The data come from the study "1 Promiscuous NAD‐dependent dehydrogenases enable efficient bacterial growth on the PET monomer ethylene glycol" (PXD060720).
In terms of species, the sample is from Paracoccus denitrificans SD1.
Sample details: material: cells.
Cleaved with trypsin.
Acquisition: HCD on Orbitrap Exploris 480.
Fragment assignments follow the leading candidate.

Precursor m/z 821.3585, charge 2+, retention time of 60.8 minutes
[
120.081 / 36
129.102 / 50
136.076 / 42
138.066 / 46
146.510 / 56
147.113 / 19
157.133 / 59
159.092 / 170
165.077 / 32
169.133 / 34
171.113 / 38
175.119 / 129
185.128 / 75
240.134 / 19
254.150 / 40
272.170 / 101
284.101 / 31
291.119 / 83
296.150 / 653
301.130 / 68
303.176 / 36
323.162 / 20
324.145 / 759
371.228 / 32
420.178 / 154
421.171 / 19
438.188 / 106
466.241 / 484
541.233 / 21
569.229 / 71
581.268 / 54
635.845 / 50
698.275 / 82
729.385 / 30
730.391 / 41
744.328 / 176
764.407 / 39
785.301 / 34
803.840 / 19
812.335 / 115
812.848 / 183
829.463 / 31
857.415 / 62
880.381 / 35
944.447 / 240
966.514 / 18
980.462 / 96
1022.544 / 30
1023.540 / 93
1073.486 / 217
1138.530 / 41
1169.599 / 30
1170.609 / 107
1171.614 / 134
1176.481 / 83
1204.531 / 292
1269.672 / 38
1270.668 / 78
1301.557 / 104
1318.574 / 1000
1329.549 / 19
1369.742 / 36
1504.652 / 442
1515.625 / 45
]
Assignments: y1 at 175.119, y3 at 303.176, y4 at 466.241, y5 at 581.268, y6 at 744.328, y7 at 857.415, y8 at 944.447, y9 at 1073.486, y10 at 1204.531, y11 at 1318.574, y12 at 1504.652, b2 at 324.145, b3 at 438.188, b4 at 569.229, b5 at 698.275, b6 at 785.301, b9 at 1176.481, y11-NH3 at 1301.557, b3-H2O at 420.178, b7-H2O at 880.381, a2 at 296.150, a4 at 541.233, p-NH3²⁺ at 812.848, WN internal at 301.130, Y immonium at 136.076, W immonium at 159.092
Candidate sequences:
1) HWNMESIYDYGAR (0.99)
PTMs: none | Formula: C73H100N20O22S | Calculated monoisotopic mass: 1640.7042 Da | Precursor error: -1.1 ppm | Backbone bonds with an ion: 11 of 12 | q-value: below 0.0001 | Protein match: Chitooligosaccharide deacetylase (Pden_3795, A1B8L7) | Protein's organism: Paracoccus denitrificans